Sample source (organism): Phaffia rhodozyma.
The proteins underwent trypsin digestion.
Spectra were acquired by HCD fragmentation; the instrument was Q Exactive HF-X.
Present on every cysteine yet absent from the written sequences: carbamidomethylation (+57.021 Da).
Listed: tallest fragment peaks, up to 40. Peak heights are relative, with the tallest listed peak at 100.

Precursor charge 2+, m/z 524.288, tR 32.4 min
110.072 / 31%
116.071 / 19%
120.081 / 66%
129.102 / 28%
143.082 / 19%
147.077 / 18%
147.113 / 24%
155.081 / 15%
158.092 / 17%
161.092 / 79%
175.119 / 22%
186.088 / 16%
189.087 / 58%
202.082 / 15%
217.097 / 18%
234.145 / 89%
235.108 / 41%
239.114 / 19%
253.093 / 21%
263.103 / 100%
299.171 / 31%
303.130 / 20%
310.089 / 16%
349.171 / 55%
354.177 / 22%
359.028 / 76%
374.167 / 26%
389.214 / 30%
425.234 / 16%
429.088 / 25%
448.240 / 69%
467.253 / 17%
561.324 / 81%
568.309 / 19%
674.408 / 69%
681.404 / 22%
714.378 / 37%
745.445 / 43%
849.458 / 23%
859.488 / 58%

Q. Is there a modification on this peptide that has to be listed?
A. No modification to report.

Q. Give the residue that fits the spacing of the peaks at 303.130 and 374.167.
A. Observed 71.037, residue mass 71.037, matched to alanine (A).

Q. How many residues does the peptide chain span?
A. Its length is 10 residues.

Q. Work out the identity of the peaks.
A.
mz,ion
147.113,y1
234.145,y2
349.171,y3
448.240,y4
561.324,y5
674.408,y6
745.445,y7
859.488,y8
189.087,b2
303.130,b3
374.167,b4
129.102,y1-H2O
161.092,a2
158.092,int. NA-CO
186.088,int. NA
202.082,int. SN
299.171,int. NAL

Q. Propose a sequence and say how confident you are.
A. TSNALIVDSK
How sure: 99%

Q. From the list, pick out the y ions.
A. y1, y2, y3, y4, y5, y6, y7 and y8.

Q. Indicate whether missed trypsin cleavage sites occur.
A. No, none.

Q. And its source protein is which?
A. Eukaryotic translation initiation factor 3 subunit A (TIF32, A0A0F7SLV8), residues 520 to 529.